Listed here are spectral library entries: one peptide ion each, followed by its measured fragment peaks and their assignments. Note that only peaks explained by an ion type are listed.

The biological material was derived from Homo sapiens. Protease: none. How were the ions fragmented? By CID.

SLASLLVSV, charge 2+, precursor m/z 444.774
173.128	7	a2+
187.108	13	y2-H2O+
201.123	7	b2+
205.118	68	y2+
272.161	3	b3+
286.176	3	y3-H2O+
304.187	62	y3+
341.181	2	b4-H2O+
359.192	7	b4+
399.260	1	y4-H2O+
417.271	54	y4+
435.771	1	p-H2O++
454.266	17	b5-H2O+
472.277	49	b5+
530.355	9	y5+
567.350	13	b6-H2O+
585.361	91	b6+
617.388	5	y6+
656.434	2	a7+
666.419	25	b7-H2O+
670.415	6	y7-H2O+
684.430	100	b7+
688.425	12	y7+
753.452	11	b8-H2O+
771.462	23	b8+
Confidence in the match: 0.99

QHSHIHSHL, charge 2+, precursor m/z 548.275
248.114	21	b2-H2O+
249.098	20	b2-NH3+
269.160	39	y2+
356.192	44	y3+
473.186	25	b4-NH3+
473.724	58	b8-H2O++
474.216	100	b8-NH3++
475.243	22	y4-H2O+
482.728	47	b8++
493.251	77	y4+
585.289	43	b5-H2O+
586.274	15	b5-NH3+
606.336	32	y5+
722.346	19	b6-H2O+
723.335	58	b6-NH3+
743.391	16	y6+
810.364	19	b7-NH3+
827.389	21	b7+
830.427	46	y7+
Confidence in the match: 0.99